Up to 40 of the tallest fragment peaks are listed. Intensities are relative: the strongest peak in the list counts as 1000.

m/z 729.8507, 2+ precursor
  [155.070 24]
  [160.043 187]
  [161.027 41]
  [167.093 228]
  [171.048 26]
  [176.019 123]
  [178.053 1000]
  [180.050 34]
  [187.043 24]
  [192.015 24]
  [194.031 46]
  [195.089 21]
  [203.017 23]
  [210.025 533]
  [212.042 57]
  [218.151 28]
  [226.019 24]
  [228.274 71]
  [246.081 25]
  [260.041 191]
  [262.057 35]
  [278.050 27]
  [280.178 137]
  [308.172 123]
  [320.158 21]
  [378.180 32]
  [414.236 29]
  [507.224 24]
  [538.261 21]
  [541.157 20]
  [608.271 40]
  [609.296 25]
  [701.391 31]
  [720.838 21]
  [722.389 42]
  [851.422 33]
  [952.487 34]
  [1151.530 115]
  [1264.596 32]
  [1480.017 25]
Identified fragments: 167.093 (a1), 280.178 (a2), 308.172 (b2), 1151.530 (y10), 722.389 (b6), 608.271 (y5), 952.487 (b8), 851.422 (b7), 1264.596 (y11), 378.180 (y3), 218.151 (y2), 609.296 (b5), 507.224 (y4), 538.261 (b4), 720.838 (precursor-18^2+)
Peptide: H[Carbamidomethyl]ITEALETEC[Carbamidomethyl]AK
Confidence: uncertain, 50%
Other possibilities: [Carbamidomethyl]-HITEALETEC[Carbamidomethyl]AK [uncertain, 40%]
The doubt is over which residue is modified.

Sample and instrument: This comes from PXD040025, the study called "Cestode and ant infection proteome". Sample organism: Temnothorax nylanderi. Proteins were proteolysed with trypsin. Acquisition details: instrument Q Exactive HF, fragmentation HCD.